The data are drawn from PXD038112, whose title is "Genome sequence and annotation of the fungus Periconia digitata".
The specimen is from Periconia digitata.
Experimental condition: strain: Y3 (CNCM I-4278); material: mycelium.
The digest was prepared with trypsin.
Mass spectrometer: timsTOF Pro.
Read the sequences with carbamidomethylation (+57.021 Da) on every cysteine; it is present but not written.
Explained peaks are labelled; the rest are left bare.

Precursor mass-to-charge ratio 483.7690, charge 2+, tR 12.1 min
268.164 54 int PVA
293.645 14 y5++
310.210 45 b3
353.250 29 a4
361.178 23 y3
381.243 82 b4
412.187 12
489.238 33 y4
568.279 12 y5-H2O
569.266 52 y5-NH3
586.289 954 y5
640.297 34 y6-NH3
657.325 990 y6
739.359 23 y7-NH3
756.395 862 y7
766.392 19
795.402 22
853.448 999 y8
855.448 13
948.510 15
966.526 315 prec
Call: LPVAPQGER, probability 0.99
Elemental formula: C42H71N13O13; Theoretical neutral mass: 965.5294 Da; Backbone bonds with an ion: 6 of 8; Protein's organism: Periconia digitata; Observed mass: 965.523 Da; Order taken from the database: G7-R9